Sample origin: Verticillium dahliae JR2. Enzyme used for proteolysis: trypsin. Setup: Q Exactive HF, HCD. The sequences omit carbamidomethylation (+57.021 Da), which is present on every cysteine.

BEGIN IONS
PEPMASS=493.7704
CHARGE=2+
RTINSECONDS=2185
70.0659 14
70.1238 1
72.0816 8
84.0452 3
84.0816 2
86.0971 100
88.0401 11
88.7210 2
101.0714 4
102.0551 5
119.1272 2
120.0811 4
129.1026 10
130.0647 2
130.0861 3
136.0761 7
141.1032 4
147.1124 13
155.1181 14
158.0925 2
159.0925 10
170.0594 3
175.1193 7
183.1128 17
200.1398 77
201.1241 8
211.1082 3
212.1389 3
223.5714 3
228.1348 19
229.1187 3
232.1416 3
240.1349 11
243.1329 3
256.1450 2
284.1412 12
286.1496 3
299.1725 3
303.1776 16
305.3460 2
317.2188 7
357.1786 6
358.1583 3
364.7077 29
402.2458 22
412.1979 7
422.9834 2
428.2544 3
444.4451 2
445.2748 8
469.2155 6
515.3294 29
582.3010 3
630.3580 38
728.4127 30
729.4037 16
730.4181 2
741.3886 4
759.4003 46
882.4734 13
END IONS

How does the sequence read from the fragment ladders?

Precursor record: m/z 493.7704 | charge 2+ | neutral mass 985.526 Da.

y ladder, starting at 19.018 for water plus a proton, read from the C-terminus:
y1 175.1193: +156.1015 = R
y2 232.1416: +57.0223 = G
y3 303.1776: +71.0360 = A
y4 402.2458: +99.0682 = V
y5 515.3294: +113.0836 = L/I
y6 630.3580: +115.0286 = D
y7 759.4003: +129.0423 = E
Interval from the last y ion to the full peptide (MH+): 227.13 = possibly A + R, or L/I + N, or Q + V

b series read N-terminus first; origin at a proton (1.007):
b2 228.1348: +227.1275 = possibly A + R, or L/I + N, or Q + V
b3 357.1786: +129.0438 = E

Together the steps give {227.1275}EDLVAGR, with each open stretch written as its mass. Leu and Ile weigh the same, so both are written L.

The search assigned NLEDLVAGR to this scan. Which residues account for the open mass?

NL accounts for the 227.1275 gap (calc. 227.127).
Whole peptide: calculated 985.519 Da, measured 985.526.

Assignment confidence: 99%
Annotated peaks: y1 at 175.12; y2 at 232.14; y3 at 303.18; y4 at 402.25; y5 at 515.33; y6 at 630.36; y7 at 759.40; b2 at 228.13; b3 at 357.18; y1-17 at 158.09; y3-17 at 286.15; y7-18 at 741.39; b2-17 at 211.11; a2 at 200.14; DL-28 internal at 201.12; DL internal at 229.12; LE internal at 243.13; LED internal at 358.16; imm V at 72.08; imm E-18 at 84.05; imm L/I at 86.10; imm D at 88.04; imm E at 102.06